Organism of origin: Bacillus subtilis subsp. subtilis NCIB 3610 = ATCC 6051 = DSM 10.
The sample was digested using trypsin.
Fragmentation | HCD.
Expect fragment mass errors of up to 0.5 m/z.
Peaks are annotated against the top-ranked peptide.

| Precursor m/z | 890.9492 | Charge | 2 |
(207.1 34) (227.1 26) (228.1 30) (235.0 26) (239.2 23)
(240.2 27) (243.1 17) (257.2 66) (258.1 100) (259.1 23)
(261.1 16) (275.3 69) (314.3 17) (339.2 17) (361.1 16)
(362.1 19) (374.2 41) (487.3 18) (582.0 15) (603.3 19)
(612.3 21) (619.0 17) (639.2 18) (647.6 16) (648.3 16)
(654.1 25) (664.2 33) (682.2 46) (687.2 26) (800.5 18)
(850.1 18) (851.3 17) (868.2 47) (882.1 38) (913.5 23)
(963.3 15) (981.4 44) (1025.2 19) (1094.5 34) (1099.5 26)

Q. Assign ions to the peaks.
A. 275.3 [y2 +QK]; 374.2 [y3 +V]; 487.3 [y4 +L]; 800.5 [y7 +IEA]; 913.5 [y8 +L]; 1099.5 [y9 +W]; 619.0 [y10^2 +H]; 682.2 [b6]; 868.2 [b7 +W]; 981.4 [b8 +L]; 1094.5 [b9 +I]; 612.3 [b10^2 +E]; 257.2 [y2-H2O]; 258.1 [y2-NH3]; 227.1 [b2-H2O]; 664.2 [b6-H2O]; 963.3 [b8-H2O]; 882.1 [prec-H2O^2]

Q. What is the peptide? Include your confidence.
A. EDGENHWLIEALVQK
Assignment confidence: 0.99

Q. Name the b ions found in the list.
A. b6, b7, b8, b9 and b10.

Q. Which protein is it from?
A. Uncharacterized protein YwpF (ywpF, P94588), residues 35 to 49.